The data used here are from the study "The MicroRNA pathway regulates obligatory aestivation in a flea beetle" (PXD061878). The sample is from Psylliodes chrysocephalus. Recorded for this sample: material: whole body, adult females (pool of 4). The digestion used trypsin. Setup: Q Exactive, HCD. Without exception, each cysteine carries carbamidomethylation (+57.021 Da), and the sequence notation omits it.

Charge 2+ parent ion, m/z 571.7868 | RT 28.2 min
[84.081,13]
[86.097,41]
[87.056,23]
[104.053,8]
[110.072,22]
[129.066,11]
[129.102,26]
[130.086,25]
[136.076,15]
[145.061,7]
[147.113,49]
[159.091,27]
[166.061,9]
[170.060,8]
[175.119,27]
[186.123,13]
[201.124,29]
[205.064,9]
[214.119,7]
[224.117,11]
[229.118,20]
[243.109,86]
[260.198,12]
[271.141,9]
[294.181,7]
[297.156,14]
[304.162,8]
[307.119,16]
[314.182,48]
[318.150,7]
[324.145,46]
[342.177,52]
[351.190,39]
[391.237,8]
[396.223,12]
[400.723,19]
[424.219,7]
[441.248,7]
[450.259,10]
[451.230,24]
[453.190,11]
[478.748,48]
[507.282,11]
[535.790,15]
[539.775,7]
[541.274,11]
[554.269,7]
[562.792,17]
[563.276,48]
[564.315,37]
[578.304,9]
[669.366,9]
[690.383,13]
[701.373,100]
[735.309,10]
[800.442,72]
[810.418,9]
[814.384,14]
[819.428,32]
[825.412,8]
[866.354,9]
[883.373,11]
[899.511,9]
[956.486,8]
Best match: WHEGIEMIK 99%
Elemental formula: C52H79N13O14S
Precursor mass error: +0.0 ppm
Bonds covered: 6 of 8
Protein: Ferritin (PSYICH_LOCUS2826, A0A9P0CJ53)
Residues the ladder does not order: G4-E6
Marked peaks: y1 = 147.11, y2 = 260.20, y3 = 391.24, y6 = 690.38, y7 = 819.43, y8 = 956.49, y8^2+ = 478.75, b2 = 324.15, b3 = 453.19, b7 = 883.37, y1-18 = 129.10, y1-17 = 130.09, prec-17^2+ = 563.28, imm. K-17 = 84.08, imm. L/I = 86.10, imm. M = 104.05, imm. H = 110.07, imm. W = 159.09
Probable co-eluting peptide: AGNVVHLFER, 2+, precursor 571.31. Ions: b2 = 129.07, y1 = 175.12, b3 = 243.11, y2 = 304.16, b4 = 342.18, b5 = 441.25, y3 = 451.23, y4 = 564.32, b6 = 578.30, y5 = 701.37, y6 = 800.44, y7 = 899.51